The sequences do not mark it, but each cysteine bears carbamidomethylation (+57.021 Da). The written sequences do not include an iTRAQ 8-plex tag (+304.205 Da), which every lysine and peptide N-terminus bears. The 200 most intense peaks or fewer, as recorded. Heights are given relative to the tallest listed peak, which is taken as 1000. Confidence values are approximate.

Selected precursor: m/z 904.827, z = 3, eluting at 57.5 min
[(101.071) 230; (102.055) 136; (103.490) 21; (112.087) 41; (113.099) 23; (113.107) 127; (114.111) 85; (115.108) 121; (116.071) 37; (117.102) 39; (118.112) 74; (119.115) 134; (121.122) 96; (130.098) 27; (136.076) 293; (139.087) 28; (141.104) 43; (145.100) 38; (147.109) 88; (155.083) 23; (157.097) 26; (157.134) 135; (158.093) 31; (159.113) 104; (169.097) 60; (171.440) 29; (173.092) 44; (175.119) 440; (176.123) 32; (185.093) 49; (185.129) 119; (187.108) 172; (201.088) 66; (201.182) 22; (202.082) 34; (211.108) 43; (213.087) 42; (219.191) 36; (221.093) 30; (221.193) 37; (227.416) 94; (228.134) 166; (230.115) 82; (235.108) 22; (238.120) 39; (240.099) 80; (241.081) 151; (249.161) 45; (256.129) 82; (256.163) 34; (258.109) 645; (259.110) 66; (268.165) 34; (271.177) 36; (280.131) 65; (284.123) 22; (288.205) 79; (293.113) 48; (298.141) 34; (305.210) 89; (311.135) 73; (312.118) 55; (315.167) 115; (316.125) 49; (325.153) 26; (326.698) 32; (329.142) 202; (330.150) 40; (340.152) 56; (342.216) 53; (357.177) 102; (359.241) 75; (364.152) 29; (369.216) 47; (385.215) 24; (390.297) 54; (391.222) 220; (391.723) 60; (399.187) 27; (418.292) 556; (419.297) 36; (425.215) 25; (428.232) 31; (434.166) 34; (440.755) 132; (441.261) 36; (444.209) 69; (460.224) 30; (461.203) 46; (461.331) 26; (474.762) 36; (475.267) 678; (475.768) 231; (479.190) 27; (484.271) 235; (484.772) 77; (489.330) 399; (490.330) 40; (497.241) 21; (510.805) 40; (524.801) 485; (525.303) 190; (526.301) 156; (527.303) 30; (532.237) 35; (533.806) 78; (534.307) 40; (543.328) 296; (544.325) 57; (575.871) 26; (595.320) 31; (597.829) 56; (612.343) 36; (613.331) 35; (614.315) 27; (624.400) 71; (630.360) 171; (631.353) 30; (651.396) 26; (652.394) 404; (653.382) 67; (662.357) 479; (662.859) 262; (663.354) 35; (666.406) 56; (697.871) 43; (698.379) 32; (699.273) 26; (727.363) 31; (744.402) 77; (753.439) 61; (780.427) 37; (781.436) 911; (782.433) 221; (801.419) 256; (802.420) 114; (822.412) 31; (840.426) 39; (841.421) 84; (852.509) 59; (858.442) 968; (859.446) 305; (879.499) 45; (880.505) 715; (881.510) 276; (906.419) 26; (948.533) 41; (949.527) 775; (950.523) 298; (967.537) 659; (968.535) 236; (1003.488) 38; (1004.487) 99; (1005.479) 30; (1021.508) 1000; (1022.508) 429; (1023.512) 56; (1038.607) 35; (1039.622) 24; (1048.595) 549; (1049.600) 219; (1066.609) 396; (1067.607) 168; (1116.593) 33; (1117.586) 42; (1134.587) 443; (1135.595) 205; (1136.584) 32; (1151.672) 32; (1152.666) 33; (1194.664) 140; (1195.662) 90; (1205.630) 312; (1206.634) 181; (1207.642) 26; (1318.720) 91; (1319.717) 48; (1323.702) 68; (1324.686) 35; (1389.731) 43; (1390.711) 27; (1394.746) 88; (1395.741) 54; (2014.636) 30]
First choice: IAYEVSVQEALAIYGGNSPSALR
Confidence: 90%
Matched intensity: 74% | Bond coverage: 21 of 22 | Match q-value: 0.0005 | Stretches of unproven order: P19-S20
Peak labels: 1021.508 is y10, 858.442 is y9, 781.436 is b4, 949.527 is b6-H2O, 880.505 is b5, 967.537 is b6, 258.109 is int. QE, 418.292 is b1, 1048.595 is b7-H2O, 1134.587 is y11, 175.119 is y1, 1022.508 is y10 M+1, 652.394 is b3, 489.330 is b2, 1066.609 is b7, 1205.630 is y12, 859.446 is y9 M+1, 950.523 is b6-H2O M+1, 543.328 is y5, 136.076 is Imm-Y, 881.510 is b5 M+1, 801.419 is y8, 968.535 is b6 M+1, 101.071 is Imm-Q, 782.433 is b4 M+1, 1049.600 is b7-H2O M+1, 1135.595 is y11 M+1, 1206.634 is y12 M+1, 187.108 is int. VS, 630.360 is y6, 1067.607 is b7 M+1, 228.134 is int. VQ, 1194.664 is b8, 102.055 is Imm-E, 157.134 is int. AL-CO, 119.115 is tag reporter, 113.107 is tag reporter, 115.108 is tag reporter, 185.129 is int. AL, 315.167 is int. SVQ, 802.420 is y8 M+1, 159.113 is int. VS-CO, 357.177 is int. VQE, 1004.487 is y10-NH3, 121.122 is tag reporter, 1318.720 is y13, 1195.662 is b8 M+1, 305.210 is tag ion, 1394.746 is b10, 114.111 is tag reporter, 841.421 is y9-NH3, 256.129 is int. PSA, 230.115 is int. QE-CO, 240.099 is int. QE-H2O, 288.205 is y2, 744.402 is y7, 359.241 is y3, 118.112 is tag reporter, 624.400 is a3, 444.209 is int. SVQE, 1323.702 is b9, 259.110 is int. QE M+1, 201.088 is int. EA, 753.439 is a4, 169.097 is int. VS-H2O, 852.509 is a5, 1023.512 is y10 M+2, 390.297 is a1, 1395.741 is b10 M+1, 342.216 is y3-NH3, 316.125 is int. GGNS, 185.093 is int. SP, 1319.717 is y13 M+1, 293.113 is int. YE, 369.216 is int. PSAL, 173.092 is int. EA-CO, 1389.731 is y14, 112.087 is Imm-R-NH3, 490.330 is b2 M+1, 238.120 is int. PSA-H2O, 117.102 is tag reporter, 840.426 is y9-H2O, 1003.488 is y10-H2O, 271.177 is y2-NH3, 612.343 is y6-H2O, 419.297 is b1 M+1, 613.331 is y6-NH3, 1038.607 is a7, 202.082 is int. NS, 1116.593 is y11-H2O, 176.123 is y1 M+1, 727.363 is y7-NH3, 158.093 is y1-NH3, 221.093 is int. YG, 364.152 is int. AYE, 157.097 is int. SP-CO, 461.331 is a2, 1207.642 is y12 M+2, 235.108 is int. AY

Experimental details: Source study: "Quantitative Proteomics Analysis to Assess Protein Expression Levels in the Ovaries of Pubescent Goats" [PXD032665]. Taxonomy: Capra hircus. Recorded for this sample: strain: Anhui white goat; material: ovary; itraq mix: prepubertal and pubertal ovaries. The digestion used trypsin. What were the spectra measured on? Q Exactive HF.